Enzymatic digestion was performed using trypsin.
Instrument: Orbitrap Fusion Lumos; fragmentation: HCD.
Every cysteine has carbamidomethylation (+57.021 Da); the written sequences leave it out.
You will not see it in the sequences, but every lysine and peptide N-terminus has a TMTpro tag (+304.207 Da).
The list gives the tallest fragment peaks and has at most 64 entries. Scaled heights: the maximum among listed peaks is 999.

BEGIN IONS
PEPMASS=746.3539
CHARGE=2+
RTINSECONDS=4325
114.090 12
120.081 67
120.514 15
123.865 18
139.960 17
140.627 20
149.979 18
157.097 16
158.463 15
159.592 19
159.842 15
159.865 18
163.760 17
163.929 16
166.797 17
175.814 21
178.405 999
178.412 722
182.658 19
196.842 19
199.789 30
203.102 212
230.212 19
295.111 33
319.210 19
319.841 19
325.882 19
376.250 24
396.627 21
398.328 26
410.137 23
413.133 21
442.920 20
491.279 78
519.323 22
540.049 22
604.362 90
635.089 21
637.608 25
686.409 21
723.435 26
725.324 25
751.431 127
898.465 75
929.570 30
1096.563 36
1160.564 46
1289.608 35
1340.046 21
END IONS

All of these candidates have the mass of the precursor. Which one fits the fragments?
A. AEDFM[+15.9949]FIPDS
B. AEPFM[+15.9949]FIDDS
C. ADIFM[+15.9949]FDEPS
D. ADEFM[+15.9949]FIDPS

Selected: C, ADIFM[+15.9949]FDEPS.

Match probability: 99%
Annotated peaks:
* 120.08 = immonium F
* 203.10 = y2
* 376.25 = b1
* 410.14 = internal M[+15.9949]FD
* 491.28 = b2
* 604.36 = b3
* 723.44 = a4
* 751.43 = b4
* 898.47 = b5
* 1096.56 = b7-CH4SO
* 1160.56 = b7
* 1289.61 = b8